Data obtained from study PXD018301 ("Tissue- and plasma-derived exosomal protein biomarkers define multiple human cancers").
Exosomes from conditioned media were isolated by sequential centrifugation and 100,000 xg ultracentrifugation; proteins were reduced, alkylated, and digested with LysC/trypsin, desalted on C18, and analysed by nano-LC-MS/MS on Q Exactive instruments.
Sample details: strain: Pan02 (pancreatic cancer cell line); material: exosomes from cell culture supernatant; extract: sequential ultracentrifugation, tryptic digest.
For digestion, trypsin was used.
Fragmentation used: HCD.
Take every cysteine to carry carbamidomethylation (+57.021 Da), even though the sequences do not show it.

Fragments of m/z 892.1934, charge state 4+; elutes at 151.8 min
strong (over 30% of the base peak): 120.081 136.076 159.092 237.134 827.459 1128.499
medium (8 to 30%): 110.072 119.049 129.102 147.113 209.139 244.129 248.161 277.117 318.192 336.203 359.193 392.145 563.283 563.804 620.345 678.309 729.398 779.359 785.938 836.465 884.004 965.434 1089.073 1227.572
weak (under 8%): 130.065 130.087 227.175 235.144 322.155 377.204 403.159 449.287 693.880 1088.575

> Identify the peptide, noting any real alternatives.
- HVVLSQDIPHIFALTLFEDYVYWTDWETK | 99%

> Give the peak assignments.
110.072 immonium H | 120.081 immonium F | 129.102 y1-H2O | 130.087 y1-NH3 | 136.076 immonium Y | 147.113 y1 | 159.092 immonium W | 209.139 a2 | 237.134 b2 | 248.161 y2 | 277.117 internal FE | 318.192 b3-H2O | 336.203 b3 | 359.193 y3-H2O | 377.204 y3 | 392.145 internal FED | 403.159 internal WTD | 449.287 b4 | 563.283 y4 | 563.804 b10++ | 620.345 b11++ | 678.309 y5 | 693.880 b12++ | 729.398 b13++ | 779.359 y6 | 785.938 b14++ | 827.459 b15-H2O++ | 836.465 b15++ | 884.004 b16-H2O++ | 965.434 y7 | 1088.575 b19++ | 1089.073 b19++ isotope | 1128.499 y8 | 1227.572 y9